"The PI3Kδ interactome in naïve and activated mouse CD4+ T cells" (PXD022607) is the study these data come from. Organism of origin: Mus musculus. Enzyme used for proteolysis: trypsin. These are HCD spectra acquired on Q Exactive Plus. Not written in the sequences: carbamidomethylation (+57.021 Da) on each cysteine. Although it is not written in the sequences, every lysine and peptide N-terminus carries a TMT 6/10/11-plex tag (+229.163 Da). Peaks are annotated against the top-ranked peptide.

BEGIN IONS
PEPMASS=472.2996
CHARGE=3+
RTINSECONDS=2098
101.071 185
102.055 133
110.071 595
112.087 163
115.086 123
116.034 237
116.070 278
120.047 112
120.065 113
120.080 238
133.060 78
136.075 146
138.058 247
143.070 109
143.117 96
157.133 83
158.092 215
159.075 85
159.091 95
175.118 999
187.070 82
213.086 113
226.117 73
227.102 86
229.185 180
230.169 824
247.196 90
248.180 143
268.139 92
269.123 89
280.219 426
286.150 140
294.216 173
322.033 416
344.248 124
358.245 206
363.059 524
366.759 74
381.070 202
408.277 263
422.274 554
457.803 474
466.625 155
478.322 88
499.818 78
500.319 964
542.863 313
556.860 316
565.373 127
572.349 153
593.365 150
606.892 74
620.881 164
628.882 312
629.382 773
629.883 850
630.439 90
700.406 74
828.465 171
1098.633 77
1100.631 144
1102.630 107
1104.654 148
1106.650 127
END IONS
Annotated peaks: 175.118 y1 +R; 572.349 y5; 700.406 y6 +Q; 828.465 y7 +Q; 294.216 b1++ +K; 358.245 b2++ +Q; 422.274 b3++ +Q; 500.319 b5++ +VG; 556.860 b6++ +L; 158.092 y1-NH3; 286.150 y2-NH3; 466.625 parent-NH3+++; 101.071 Imm-Q; 112.087 Imm-R-NH3; 230.169 whole tag
Best match: KQQVGLQR [99%]
Mass error: -3.7 ppm
Explained intensity: 35%
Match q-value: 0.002
From protein: Methyl-CpG-binding domain protein 1 (Mbd1, Q9Z2E2)
Taxon: Mus musculus
Residues the ladder does not order: V4-G5